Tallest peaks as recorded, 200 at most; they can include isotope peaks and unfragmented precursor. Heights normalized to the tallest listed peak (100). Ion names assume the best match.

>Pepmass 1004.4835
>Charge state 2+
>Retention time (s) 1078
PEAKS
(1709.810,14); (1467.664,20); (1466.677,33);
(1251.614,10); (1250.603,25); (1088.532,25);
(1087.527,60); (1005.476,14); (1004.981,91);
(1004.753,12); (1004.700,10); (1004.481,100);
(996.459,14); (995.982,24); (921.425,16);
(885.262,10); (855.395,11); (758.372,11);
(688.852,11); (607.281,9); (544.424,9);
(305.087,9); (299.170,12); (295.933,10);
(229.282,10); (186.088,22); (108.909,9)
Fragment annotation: 1087.527 -> y9; 1250.603 -> y10 +Y; 1466.677 -> y12 +SE; 1709.810 -> y14 +DK; 855.395 -> y14(2+); 186.088 -> b2 +NA; 299.170 -> b3 +I; 758.372 -> b7; 921.425 -> b8 +Y; 995.982 -> prec-NH3(2+); 1004.481 -> prec(2+); 1004.981 -> prec(2+) isotope; 1005.476 -> prec(2+) 2nd isotope; 1088.532 -> y9 isotope; 1251.614 -> y10 isotope
Top hit: NAIDKSEYPQTTELENR, 90%
Modifications: none
Formula: C84H134N24O33
Monoisotopic mass: 2006.9545 Da
Error: -1.0 ppm
Backbone bonds with an ion: 5 of 16

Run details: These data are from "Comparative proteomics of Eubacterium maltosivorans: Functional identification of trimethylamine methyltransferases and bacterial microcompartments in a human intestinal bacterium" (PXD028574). Material from Eubacterium maltosivorans was analysed. Conditions of this sample: material: cells; medium: basal medium with 2.5 g/L peptone and 2.5 g/L yeast extract; treatment: choline; dose: 20 mM; time: late exponential phase. Proteolysis was carried out with trypsin. The peptide ions were fragmented by HCD; the mass spectrometer was Orbitrap Exploris 480.